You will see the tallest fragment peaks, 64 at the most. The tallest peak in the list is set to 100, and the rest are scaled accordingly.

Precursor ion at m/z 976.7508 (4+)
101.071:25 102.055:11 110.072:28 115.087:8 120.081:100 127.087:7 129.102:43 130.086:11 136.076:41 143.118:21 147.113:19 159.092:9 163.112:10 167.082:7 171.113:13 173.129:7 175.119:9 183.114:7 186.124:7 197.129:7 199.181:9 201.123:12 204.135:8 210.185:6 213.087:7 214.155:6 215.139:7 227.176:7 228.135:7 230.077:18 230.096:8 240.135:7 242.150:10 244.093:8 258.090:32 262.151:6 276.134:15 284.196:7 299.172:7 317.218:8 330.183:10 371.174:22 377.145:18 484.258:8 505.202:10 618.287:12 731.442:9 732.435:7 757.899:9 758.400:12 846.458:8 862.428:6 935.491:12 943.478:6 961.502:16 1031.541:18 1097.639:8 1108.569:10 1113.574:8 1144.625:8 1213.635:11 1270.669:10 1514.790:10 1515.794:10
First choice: NDFQLIGIQDGYLSLLQDSGEVREDLRLPEGDLGK selected as M+1, probable
Mods: none
Molecular formula: C170H272N46O59
Calculated mass: 3901.9698 Da
Bonds covered: 11 of 34
Source protein: Eukaryotic translation initiation factor 5A-1 (EIF5A, P63241)
Residues whose order the peaks leave open: N1-D2, I6-L13, S14-L15, L16-D18, S19-D25, L26-D32
Annotated peaks:
| m/z | ion |
|---|---|
| 147.11 | y1 +K |
| 204.14 | y2 +G |
| 317.22 | y3 +L |
| 1097.64 | y10 |
| 935.49 | y17++ |
| 1113.57 | y20++ +LQD |
| 1213.64 | y22++ +SL |
| 230.08 | b2 +ND |
| 377.15 | b3 +F |
| 505.20 | b4 +Q |
| 618.29 | b5 +L |
| 129.10 | y1-H2O |
| 130.09 | y1-NH3 |
| 186.12 | y2-H2O |
| 484.26 | y9-NH3++ |
| 284.20 | LIG internal |
| 299.17 | GIQ internal |
| 101.07 | immonium Q |
| 102.06 | immonium E |
| 120.08 | immonium F |
| 136.08 | immonium Y |

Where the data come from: The sample derives from Homo sapiens. Digestion was done with trypsin. Note that fragmentation was by HCD.